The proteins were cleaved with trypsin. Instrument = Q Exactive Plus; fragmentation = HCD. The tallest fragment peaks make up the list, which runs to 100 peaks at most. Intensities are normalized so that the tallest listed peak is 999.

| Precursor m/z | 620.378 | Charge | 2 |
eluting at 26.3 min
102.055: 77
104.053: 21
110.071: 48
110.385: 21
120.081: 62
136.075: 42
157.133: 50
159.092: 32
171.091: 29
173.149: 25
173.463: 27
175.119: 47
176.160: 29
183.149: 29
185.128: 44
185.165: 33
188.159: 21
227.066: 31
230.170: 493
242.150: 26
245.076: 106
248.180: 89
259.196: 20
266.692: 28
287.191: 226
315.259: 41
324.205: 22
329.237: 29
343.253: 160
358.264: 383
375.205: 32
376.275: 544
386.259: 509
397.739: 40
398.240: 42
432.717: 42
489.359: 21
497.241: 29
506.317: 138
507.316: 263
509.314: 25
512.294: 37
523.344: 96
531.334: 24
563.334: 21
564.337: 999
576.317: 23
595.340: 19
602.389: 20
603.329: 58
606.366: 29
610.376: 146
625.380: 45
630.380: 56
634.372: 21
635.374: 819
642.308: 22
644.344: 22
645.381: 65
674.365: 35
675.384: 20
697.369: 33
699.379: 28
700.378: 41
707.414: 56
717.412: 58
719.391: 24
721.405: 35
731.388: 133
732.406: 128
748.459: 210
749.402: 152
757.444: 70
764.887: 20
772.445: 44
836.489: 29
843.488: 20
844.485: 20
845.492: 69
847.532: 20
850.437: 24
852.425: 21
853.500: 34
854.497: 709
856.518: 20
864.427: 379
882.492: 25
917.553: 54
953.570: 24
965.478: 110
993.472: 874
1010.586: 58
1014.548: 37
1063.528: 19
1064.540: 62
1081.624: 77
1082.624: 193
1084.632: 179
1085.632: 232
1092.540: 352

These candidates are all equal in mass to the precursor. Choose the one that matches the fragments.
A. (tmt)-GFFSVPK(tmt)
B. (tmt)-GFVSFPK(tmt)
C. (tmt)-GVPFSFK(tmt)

C, peptide (tmt)-GVPFSFK(tmt). The b and y ion matches total 3 for A, 3 for B and 10 for C.

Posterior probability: 99%
Assigned peaks: [(120.081, "F immonium"), (230.170, "tag ion"), (259.196, "a1"), (287.191, "b1"), (358.264, "a2"), (376.275, "y1"), (386.259, "b2"), (506.317, "y2-NH3"), (523.344, "y2"), (602.389, "a4"), (610.376, "y3"), (630.380, "b4"), (717.412, "b5"), (757.444, "y4"), (836.489, "y5-H2O"), (854.497, "y5"), (953.570, "y6")]